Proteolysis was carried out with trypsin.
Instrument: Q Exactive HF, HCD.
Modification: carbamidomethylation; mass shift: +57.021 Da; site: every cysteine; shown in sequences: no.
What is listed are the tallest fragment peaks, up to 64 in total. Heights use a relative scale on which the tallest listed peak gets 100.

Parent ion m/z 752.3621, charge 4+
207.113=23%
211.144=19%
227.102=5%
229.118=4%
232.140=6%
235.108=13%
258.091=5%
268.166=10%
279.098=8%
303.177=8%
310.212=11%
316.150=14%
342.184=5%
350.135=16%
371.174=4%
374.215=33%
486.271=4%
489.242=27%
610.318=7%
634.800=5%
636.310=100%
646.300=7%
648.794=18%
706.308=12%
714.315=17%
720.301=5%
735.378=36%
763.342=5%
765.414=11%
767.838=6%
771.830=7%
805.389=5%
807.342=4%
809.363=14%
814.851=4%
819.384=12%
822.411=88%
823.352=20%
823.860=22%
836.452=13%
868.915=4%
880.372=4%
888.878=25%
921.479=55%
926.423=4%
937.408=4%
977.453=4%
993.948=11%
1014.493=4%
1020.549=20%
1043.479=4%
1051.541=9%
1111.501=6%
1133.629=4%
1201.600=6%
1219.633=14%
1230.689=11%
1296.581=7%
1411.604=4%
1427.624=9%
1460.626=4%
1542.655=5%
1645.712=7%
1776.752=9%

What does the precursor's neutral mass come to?
3005.419 Da, where the mass equals 4 times (m/z − 1.00728).

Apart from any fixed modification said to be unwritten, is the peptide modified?
Modifications to report: none.

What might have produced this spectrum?
AYDPCLSCATHALGQMPLVVSVFDAAGR
Certainty: almost certain

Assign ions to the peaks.
a2 = 207.113, PL internal = 211.144, y2 = 232.140, b2 = 235.108, PC internal = 258.091, YD internal = 279.098, y3 = 303.177, PLV internal = 310.212, MPL internal = 342.184, b3 = 350.135, PCL internal = 371.174, y4 = 374.215, y5 = 489.242, y6 = 636.310, b6 = 720.301, y7 = 735.378, y8-NH3 = 805.389, b15-NH3²⁺ = 814.851, y8 = 822.411, b15²⁺ = 823.352, b15²⁺ iso1 = 823.860, b16-NH3²⁺ = 880.372, b16²⁺ = 888.878, y9 = 921.479, b17²⁺ = 937.408, b18²⁺ = 993.948, y10 = 1020.549, b19²⁺ = 1043.479, y11 = 1133.629, y12 = 1230.689, b13 = 1460.626, b15 = 1645.712, b16 = 1776.752

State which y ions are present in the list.
y2, y3, y4, y5, y6, y7, y8, y9, y10, y11 and y12.

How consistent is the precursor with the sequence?
The theoretical m/z is 752.3622, which gives an error of -0.2 ppm.

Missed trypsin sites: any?
Zero missed sites.